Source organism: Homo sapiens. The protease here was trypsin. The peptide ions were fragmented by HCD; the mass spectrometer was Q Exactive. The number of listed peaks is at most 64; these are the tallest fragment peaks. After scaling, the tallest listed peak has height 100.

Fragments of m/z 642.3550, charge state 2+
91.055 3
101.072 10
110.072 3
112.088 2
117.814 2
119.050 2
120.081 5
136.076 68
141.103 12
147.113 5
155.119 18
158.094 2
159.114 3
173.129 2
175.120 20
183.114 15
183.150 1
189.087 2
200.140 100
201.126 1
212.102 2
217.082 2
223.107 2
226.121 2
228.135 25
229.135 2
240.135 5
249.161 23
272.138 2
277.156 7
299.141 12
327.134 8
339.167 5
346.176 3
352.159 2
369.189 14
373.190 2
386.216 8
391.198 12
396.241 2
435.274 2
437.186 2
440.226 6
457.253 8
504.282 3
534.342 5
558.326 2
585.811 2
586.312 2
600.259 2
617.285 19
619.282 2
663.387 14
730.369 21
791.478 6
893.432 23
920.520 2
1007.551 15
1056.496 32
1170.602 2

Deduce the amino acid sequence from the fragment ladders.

Precursor m/z = 642.3550, charge = 2+, neutral mass = 1282.695 Da.

The y series is read from the C-terminus and starts from water plus a proton (19.018):
y1 175.120: +156.102 = R
y3 435.274: +260.154 = a gap that fits F + L/I (order open)
y4 534.342: +99.068 = V
y5 663.387: +129.045 = E
y6 791.478: +128.091 = K
y7 920.520: +129.042 = E
y8 1007.551: +87.031 = S
y9 1170.602: +163.051 = Y
From the last y ion up to MH+: 113.10 = L/I

Sequence with mass gaps: LYSEKEV[260.154 Da]R. Leu and Ile weigh the same, so both are written L.

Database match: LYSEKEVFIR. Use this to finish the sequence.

The gap of 260.154 is FI, calculated 260.152.
The whole peptide comes to 1282.692 Da, against 1282.695 measured.

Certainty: 99%
Annotated peaks: imm(Y) = 136.08 | a2 = 249.16 | y1 = 175.12 | y8 = 1007.55 | y5 = 663.39 | b2 = 277.16 | y6 = 791.48 | y4 = 534.34 | imm(F) = 120.08 | b3-H2O = 346.18 | y8++ = 504.28 | y9++ M+1 = 586.31 | y7 = 920.52 | y9++ = 585.81 | y9 = 1170.60 | y1-NH3 = 158.09 | y3 = 435.27 | imm(R-NH3) = 112.09 | y6++ = 396.24